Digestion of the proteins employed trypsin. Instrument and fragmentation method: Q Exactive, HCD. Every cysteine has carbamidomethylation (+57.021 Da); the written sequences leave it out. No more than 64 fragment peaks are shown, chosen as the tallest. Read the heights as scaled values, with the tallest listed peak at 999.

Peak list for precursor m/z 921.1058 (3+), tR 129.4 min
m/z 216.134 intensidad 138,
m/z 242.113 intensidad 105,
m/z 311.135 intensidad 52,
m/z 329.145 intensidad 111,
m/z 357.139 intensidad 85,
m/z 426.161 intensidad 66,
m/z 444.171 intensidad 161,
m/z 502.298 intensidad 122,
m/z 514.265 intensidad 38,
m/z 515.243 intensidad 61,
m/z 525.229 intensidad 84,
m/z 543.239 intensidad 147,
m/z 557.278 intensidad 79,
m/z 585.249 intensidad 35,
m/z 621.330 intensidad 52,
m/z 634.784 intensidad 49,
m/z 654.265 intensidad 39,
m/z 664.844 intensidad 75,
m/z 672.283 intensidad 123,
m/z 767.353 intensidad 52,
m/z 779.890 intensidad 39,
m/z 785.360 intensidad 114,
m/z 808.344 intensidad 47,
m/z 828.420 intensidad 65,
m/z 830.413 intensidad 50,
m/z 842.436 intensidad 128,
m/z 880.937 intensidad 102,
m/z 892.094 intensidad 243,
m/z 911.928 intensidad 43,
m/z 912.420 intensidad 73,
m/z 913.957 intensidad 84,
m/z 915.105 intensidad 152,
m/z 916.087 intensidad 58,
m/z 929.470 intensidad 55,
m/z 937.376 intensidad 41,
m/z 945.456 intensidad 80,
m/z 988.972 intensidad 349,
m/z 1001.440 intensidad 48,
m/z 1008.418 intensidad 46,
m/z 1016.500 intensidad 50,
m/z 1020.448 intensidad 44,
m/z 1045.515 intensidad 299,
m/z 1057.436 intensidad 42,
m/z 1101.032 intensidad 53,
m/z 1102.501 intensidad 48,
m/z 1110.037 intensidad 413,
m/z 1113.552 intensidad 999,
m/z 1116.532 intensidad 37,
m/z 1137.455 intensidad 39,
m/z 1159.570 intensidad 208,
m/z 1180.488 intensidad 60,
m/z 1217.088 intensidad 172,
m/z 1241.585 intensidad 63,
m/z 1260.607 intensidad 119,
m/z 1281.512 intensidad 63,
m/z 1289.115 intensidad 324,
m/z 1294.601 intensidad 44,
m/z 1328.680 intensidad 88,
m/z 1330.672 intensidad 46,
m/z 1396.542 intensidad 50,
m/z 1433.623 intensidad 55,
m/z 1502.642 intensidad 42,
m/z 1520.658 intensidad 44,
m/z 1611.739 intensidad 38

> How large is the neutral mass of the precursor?
Result 2760.296 Da; calc: (m/z − 1.00728) × 3.

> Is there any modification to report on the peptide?
No, there is none to report.

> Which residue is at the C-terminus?
The residue is arginine (R).

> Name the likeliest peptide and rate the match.
SPGSDVELSETTTESKPSSPQDLVDR - confident

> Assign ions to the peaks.
y4 = 502.298, y7 = 842.436, y8 = 929.470, y9 = 1016.500, y10 = 1113.552, y10²⁺ = 557.278, y11²⁺ = 621.330, y12 = 1328.680, y12²⁺ = 664.844, y14²⁺ = 779.890, y15²⁺ = 830.413, y16²⁺ = 880.937, y17²⁺ = 945.456, y18²⁺ = 988.972, y19²⁺ = 1045.515, y20²⁺ = 1110.037, y21²⁺ = 1159.570, y22²⁺ = 1217.088, y23²⁺ = 1260.607, y24²⁺ = 1289.115, y25³⁺ = 892.094, b3 = 242.113, b4 = 329.145, b5 = 444.171, b6 = 543.239, b7 = 672.283, b8 = 785.360, b10 = 1001.440, b14 = 1433.623, b15 = 1520.658, y20-H2O²⁺ = 1101.032, b4-H2O = 311.135, b5-H2O = 426.161, b6-H2O = 525.229, b8-H2O = 767.353, b15-H2O = 1502.642, a6 = 515.243, precursor-H2O³⁺ = 915.105, internal SK = 216.134, internal PGSD = 357.139, internal PGSDVE = 585.249